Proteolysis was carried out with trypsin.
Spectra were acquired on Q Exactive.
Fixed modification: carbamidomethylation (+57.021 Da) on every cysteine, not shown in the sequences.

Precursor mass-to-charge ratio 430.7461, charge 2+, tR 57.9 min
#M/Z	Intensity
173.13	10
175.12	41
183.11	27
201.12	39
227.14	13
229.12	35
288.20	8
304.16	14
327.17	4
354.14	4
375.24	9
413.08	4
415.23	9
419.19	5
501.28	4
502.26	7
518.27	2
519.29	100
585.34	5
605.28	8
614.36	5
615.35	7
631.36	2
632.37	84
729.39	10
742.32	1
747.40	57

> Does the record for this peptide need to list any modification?
No, there is none to report.

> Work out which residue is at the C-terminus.
Residue: arginine (R).

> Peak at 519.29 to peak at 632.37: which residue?
Delta = 113.08; match: leucine or isoleucine (L/I) (residue mass 113.08).

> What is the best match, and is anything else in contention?
LDLSGSLR
Assignment confidence: near certain, 99%

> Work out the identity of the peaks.
175.12 y1+
201.12 a2+
229.12 b2+
288.20 y2+
375.24 y3+
415.23 y4-NH3+
501.28 y5-H2O+
502.26 y5-NH3+
519.29 y5+
614.36 y6-H2O+
632.37 y6+
729.39 y7-H2O+
747.40 y7+

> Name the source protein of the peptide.
Apolipoprotein B-100 (apoba, A0A1S3SQ44), residues 1782 to 1789.

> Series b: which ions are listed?
b2.

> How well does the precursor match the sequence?
Calculated m/z 430.7454 implies an error of +1.5 ppm.

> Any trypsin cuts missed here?
Count: 0.